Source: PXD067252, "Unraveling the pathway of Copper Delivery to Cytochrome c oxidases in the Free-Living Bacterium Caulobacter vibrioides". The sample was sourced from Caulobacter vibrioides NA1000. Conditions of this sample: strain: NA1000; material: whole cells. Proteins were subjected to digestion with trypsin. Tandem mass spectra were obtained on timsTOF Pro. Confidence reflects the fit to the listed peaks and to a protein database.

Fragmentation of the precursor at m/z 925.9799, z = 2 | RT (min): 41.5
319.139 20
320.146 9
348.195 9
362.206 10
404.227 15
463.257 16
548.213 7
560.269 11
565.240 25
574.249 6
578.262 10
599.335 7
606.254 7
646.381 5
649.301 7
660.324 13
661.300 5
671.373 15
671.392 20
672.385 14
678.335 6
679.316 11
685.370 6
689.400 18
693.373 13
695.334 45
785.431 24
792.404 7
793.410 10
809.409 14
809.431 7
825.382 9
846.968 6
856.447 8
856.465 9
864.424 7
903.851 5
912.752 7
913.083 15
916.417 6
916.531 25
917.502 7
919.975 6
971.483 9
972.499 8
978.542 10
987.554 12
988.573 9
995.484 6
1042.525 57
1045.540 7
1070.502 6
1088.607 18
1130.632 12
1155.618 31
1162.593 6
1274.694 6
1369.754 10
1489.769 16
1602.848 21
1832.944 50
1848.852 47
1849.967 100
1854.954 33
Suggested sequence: NGFYTLIADANPAVQTR, 0.90
Modified residues: none
Mass error: +7.0 ppm
Intensity explained: 28%
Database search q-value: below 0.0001
Organism: Caulobacter vibrioides
Precursor neutral mass: 1849.945 Da
Residues whose order the peaks leave open: N1-F3, T5-L6, P12-V14, Q15-R17
Labelled peaks: 404.227 y3 | 671.392 y6 | 785.431 y7 | 856.465 y8 | 971.483 y9 | 1042.525 y10 | 1155.618 y11 | 1369.754 y13 | 685.370 y13++ | 319.139 b3 | 809.409 b7 | 995.484 b9 | 565.240 b5-H2O | 678.335 b6-H2O | 679.316 b6-NH3 | 792.404 b7-NH3